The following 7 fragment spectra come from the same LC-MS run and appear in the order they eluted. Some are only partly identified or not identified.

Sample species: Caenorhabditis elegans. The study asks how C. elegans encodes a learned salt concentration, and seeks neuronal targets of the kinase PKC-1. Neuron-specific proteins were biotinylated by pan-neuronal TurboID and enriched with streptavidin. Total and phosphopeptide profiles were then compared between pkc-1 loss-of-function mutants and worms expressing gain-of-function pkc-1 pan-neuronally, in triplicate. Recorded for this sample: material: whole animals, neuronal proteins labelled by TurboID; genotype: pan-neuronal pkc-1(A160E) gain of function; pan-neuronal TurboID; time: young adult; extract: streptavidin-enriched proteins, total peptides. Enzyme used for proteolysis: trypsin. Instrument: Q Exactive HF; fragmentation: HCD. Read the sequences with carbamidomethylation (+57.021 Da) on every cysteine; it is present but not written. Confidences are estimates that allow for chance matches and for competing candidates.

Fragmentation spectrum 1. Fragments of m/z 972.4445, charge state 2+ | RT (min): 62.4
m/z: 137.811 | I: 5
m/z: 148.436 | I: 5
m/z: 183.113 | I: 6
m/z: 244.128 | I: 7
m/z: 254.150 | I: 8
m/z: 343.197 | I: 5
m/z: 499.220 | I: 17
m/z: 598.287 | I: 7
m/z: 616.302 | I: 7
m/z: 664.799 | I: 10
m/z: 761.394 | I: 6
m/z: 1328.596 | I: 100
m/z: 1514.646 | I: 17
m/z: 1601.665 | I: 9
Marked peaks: 1328.60 = y13, 1514.65 = y15, 664.80 = y13++, 1601.67 = y16, 254.15 = b3-H2O, 598.29 = b7-H2O, 244.13 = int. TAA, 616.30 = b7, 183.11 = b2-H2O, 343.20 = b4
Likeliest peptide: VTAASGEPSSSASTSQDAYK
ID confidence: about even, 60%
Runners-up: other - about even, 40%
Precursor neutral mass: 1942.874 Da

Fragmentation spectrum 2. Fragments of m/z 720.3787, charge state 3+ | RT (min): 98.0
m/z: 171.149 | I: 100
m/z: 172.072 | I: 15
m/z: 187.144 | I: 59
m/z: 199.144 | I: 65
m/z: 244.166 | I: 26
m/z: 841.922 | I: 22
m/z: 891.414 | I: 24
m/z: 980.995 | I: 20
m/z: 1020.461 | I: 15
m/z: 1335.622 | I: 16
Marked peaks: 171.15 = a2, 199.14 = b2, 244.17 = y2, 891.41 = y10, 981.00 = y20++, 1020.46 = y11, 172.07 = int. GN
Likeliest peptide: VVEGLDIVSKVEGNGSSSGTPK
ID confidence: about even, 60%
Runners-up: other - about even, 40%
Precursor neutral mass: 2158.114 Da

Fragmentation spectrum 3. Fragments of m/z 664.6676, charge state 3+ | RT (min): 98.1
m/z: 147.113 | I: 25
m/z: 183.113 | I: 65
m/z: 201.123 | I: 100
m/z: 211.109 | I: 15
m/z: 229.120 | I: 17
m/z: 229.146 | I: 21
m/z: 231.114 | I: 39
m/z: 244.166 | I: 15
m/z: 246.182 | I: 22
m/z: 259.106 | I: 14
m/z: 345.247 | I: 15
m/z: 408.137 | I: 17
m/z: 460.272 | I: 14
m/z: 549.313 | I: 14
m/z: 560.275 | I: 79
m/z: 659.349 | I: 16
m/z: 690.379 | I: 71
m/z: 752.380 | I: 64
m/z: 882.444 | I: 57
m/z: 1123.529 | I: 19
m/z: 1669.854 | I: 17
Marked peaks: 201.12 = a2, 752.38 = y6, 882.44 = y15++, 147.11 = y1, 246.18 = y2, 1123.53 = b10-H2O, 229.12 = b2, 408.14 = int. YED, 211.11 = b2-H2O, 345.25 = y3, 460.27 = y4
Likeliest peptide: EVNSERPVTEVYEDVVK
ID confidence: highly likely, 90%
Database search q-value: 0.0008
Precursor neutral mass: 1990.981 Da
Order not fixed by the main ion series: E1-V2, N3-V11, Y12-E13

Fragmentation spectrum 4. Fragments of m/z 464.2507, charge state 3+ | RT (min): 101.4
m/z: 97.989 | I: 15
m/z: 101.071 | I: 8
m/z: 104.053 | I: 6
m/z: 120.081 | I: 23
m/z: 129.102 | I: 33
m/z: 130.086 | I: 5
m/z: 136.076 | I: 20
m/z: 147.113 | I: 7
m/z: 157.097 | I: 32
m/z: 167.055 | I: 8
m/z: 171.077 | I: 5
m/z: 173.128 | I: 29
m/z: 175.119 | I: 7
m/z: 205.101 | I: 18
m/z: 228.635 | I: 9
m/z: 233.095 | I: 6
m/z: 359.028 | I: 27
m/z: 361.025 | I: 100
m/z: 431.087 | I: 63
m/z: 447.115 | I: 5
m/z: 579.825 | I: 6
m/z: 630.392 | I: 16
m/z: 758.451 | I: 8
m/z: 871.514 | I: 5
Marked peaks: 205.10 = a2, 630.39 = y5, 758.45 = y6, 101.07 = immonium Q, 175.12 = y1, 233.10 = b2, 579.83 = y10++, 104.05 = immonium M
Likeliest peptide: TMESALQDIVKR
ID confidence: highly likely, 90%
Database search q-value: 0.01
Precursor neutral mass: 1389.730 Da
Order not fixed by the main ion series: T1-M2, E3-L6, D8-K11

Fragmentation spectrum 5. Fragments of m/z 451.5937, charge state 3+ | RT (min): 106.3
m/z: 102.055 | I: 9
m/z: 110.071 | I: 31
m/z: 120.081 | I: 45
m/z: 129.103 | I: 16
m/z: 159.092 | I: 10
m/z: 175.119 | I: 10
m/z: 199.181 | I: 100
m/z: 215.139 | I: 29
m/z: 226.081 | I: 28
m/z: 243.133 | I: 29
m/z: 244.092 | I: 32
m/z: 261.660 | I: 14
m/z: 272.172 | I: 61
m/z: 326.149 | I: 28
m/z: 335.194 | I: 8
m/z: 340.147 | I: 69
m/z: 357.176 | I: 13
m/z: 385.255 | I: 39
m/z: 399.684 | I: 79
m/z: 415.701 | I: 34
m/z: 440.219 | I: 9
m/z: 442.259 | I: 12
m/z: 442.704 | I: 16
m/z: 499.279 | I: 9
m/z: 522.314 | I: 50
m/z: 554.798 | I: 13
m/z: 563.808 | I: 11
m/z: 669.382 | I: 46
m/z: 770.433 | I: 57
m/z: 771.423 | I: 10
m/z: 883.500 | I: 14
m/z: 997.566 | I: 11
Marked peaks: 199.18 = a2, 272.17 = y2, 770.43 = y6, 522.31 = y4, 669.38 = y5, 120.08 = immonium F, 385.26 = y3, 244.09 = int. EN, 110.07 = immonium H, 243.13 = int. IE, 215.14 = int. LT, 226.08 = int. EN-H2O, 883.50 = y7, 261.66 = y4++, 357.18 = int. IEN, 554.80 = y9-H2O++, 442.26 = y7++, 563.81 = y9++, 997.57 = y8, 175.12 = y1, 499.28 = y8++, 102.06 = immonium E, 335.19 = y5++
Likeliest peptide: IIENLTFHLPR
ID confidence: almost certain, 99%
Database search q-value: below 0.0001
Precursor neutral mass: 1351.759 Da
Order not fixed by the main ion series: none

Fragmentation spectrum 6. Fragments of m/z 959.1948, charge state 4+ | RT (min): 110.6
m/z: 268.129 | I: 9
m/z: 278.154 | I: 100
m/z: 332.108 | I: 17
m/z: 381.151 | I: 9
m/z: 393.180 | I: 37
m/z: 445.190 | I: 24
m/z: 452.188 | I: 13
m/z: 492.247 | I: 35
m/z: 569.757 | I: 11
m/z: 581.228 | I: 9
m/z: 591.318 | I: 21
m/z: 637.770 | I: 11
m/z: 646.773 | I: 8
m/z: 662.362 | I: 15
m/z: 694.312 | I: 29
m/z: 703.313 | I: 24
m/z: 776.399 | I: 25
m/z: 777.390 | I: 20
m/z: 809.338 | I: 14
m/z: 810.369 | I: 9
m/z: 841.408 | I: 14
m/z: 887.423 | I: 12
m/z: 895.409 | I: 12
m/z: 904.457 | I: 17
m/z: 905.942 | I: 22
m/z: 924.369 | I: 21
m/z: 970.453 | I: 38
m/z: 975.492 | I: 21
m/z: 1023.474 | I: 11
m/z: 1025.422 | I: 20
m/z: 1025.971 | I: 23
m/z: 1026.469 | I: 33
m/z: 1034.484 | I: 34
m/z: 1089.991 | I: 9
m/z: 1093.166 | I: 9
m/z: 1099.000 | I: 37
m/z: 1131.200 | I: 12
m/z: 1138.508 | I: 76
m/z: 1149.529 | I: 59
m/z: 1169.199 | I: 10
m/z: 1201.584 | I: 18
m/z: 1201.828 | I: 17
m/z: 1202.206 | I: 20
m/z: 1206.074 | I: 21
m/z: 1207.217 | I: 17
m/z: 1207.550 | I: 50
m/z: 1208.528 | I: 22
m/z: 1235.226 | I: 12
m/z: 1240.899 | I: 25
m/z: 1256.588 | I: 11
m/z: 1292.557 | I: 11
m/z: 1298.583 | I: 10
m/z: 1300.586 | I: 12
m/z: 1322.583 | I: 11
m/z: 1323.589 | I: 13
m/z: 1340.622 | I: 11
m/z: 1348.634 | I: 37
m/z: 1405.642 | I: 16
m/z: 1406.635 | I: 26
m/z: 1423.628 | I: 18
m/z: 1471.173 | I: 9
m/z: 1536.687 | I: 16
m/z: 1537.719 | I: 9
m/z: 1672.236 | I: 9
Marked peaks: 278.15 = y2, 1138.51 = b10, 1149.53 = y19++, 1207.55 = y31+++ isotope, 970.45 = y16++, 1348.63 = b23++, 393.18 = y3, 1099.00 = y18++, 492.25 = y4, 1034.48 = y17++, 1026.47 = y17-NH3++ isotope, 1406.64 = b13-NH3, 776.40 = y7, 1240.90 = y32+++, 703.31 = b13-H2O++, 445.19 = b4, 1025.97 = y17-NH3++, 905.94 = y15++, 591.32 = y5, 1206.07 = y20++, 975.49 = y9, 777.39 = y13++, 1423.63 = b13, 1207.22 = y31+++, 332.11 = int. TDD, 904.46 = y8, 1405.64 = b13-H2O, 662.36 = y6, 841.41 = y14++, 452.19 = int. AHQD, 1323.59 = b12 isotope, 887.42 = y8-NH3, 895.41 = b8, 1023.47 = b9, 569.76 = b10++, 1322.58 = b12, 1256.59 = y21++, 1298.58 = y11, 1089.99 = y18-H2O++, 381.15 = int. HQD, 810.37 = b15-H2O++
Likeliest peptide: ITDDLEAHQDPSTLTEQEEQRVCYAQNAVVDMK
ID confidence: almost certain, 99%
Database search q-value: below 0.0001
Precursor neutral mass: 3832.750 Da
Order not fixed by the main ion series: L5-H8, P11-S12, R21-V22, M32-K33

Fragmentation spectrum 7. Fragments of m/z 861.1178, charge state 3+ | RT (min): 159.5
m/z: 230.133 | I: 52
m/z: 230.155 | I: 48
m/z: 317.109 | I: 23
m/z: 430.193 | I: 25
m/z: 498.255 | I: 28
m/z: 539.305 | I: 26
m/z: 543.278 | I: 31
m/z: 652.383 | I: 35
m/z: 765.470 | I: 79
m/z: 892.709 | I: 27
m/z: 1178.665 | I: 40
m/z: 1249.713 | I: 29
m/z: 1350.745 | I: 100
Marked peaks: 1350.75 = y12, 765.47 = y6, 1178.67 = y10, 652.38 = y5, 543.28 = b5, 1249.71 = y11, 539.31 = y4, 430.19 = b4, 317.11 = int. SDN
Likeliest peptide: LSDNISCTVAGITADANILINHLR
ID confidence: highly likely, 90%
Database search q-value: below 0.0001
Precursor neutral mass: 2580.332 Da
Order not fixed by the main ion series: L1-N4, S6-I12, D15-I18, N21-R24